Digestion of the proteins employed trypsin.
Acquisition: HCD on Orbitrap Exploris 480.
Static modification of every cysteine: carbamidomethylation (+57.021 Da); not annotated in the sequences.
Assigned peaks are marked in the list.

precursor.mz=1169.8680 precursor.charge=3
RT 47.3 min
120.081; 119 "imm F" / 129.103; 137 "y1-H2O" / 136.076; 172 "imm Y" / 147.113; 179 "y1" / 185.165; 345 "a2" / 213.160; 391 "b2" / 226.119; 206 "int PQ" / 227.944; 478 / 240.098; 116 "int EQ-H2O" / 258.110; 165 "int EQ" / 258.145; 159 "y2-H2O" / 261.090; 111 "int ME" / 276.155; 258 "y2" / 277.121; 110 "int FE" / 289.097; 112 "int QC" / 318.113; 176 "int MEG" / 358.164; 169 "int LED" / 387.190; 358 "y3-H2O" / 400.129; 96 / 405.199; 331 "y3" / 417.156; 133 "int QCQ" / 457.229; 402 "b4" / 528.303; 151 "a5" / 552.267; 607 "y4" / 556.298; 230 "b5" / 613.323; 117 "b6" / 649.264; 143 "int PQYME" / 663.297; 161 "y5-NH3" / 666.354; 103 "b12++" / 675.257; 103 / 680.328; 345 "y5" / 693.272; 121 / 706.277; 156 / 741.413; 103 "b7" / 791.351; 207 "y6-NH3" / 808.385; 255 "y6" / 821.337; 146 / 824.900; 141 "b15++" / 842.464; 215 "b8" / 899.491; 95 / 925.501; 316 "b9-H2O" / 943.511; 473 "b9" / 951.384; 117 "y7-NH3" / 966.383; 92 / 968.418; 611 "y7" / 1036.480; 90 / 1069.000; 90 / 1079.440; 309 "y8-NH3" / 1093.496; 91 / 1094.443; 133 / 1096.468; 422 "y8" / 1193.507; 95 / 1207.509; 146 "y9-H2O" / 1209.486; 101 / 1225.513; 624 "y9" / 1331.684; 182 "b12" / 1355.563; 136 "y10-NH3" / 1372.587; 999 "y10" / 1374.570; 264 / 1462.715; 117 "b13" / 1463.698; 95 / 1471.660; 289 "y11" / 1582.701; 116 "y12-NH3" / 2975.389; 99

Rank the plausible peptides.
#1 VLEDVGKTTPQYMEGMEQVFEQCQQFEEK, probability 99%

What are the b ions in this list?
b2, b4, b5, b6, b7, b8, b9, b12, b13 and b15.

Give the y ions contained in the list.
y1, y2, y3, y4, y5, y6, y7, y8, y9, y10 and y11.

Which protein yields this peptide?
Protein kinase C and casein kinase substrate in neurons protein 1 (Pacsin1, Q61644, Mus musculus), residues 209 to 237.